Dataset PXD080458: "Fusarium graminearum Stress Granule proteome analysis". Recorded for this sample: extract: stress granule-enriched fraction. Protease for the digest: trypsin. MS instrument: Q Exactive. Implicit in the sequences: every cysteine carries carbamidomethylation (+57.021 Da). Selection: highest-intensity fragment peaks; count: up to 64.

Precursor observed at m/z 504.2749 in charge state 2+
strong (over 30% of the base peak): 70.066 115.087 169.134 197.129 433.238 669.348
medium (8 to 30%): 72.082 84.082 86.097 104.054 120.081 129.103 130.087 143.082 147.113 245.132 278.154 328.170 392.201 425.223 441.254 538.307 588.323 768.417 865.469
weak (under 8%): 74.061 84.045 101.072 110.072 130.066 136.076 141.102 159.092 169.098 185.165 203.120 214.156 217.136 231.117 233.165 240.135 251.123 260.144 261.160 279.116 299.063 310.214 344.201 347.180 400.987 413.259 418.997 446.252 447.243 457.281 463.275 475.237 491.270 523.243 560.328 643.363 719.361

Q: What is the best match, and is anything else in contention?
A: AAPVMLFMK
Conf.: 99%

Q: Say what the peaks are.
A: imm. P (70.066), internal PV-CO (169.134), y5 (669.348), y7++ (433.238), a2 (115.087), internal PV (197.129), y6 (768.417), y1 (147.113), y3 (425.223), y2 (278.154), internal PVM (328.170), b2 (143.082), y1-H2O (129.103), internal MLF (392.201), y4 (538.307), imm. L/I (86.097), internal PVML (441.254), y1-NH3 (130.087), imm. V (72.082), imm. K-NH3 (84.082), imm. F (120.081), y7 (865.469), imm. M (104.054), internal PVMLF (588.323), internal ML (245.132), internal VML (344.201), internal VM (231.117), internal LF (261.160), internal ML-CO (217.136), internal VMLF (491.270), y2-H2O (260.144), b3 (240.135), internal FM-CO (251.123), internal AP-CO (141.102), internal FM (279.116), internal MLFM (523.243), internal VM-CO (203.120), internal PVMLFM (719.361), internal AP (169.098), internal LF-CO (233.165)

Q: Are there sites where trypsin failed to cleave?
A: Missed sites: 0.

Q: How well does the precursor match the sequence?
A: Calculation gives m/z 504.2745, hence an error of +0.9 ppm.

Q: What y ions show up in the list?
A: y1, y2, y3, y4, y5, y6 and y7.